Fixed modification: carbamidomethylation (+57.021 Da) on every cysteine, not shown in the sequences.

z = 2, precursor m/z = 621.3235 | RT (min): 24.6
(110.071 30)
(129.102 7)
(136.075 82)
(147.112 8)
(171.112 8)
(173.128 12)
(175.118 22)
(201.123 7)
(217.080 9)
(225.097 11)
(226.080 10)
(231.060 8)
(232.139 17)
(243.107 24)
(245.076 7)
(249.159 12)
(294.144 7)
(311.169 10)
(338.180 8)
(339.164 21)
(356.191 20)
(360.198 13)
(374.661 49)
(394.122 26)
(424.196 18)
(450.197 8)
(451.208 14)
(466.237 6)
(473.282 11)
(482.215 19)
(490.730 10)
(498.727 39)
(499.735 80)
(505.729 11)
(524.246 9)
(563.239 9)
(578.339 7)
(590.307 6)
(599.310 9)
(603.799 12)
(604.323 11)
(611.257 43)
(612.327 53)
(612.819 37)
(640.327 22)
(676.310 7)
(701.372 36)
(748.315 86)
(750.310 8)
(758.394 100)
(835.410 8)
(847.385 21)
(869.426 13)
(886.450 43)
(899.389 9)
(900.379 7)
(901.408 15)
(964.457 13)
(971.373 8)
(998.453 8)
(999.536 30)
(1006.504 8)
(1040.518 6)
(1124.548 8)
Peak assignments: 175.12 -> y1 +R, 232.14 -> y2 +G, 360.20 -> y3 +Q, 473.28 -> y4 +L, 604.32 -> y5 +M, 701.37 -> y6 +P, 758.39 -> y7 +G, 886.45 -> y8 +Q, 999.54 -> y9 +L, 243.11 -> b2 +QN, 356.19 -> b3 +L, 869.43 -> y8-NH3, 225.10 -> b2-H2O, 226.08 -> b2-NH3, 338.18 -> b3-H2O, 339.16 -> b3-NH3, 466.24 -> b4-H2O, 524.25 -> b5-NH3
Potential peptides:
- QNLQGPMLQGR, very strong
Explained intensity: 31%; Bonds covered: 9 of 10; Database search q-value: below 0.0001; Protein: Integrin alpha-L (ITGAL, P20701); Order not fixed by the main ion series: Q1-N2

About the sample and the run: Derived from Homo sapiens. Biopsy ground in liquid nitrogen, TCA/acetone precipitation, urea solubilisation, reduction/alkylation, trypsin digestion; EASY-nLC 1200 nanoflow LC, Orbitrap Exploris 480, label-free. The sample: material: colon biopsy tissue; clinical group: severe ulcerative colitis; treatment: none (no infliximab history). The digest was prepared with trypsin. Measured on Orbitrap Exploris 480 (HCD).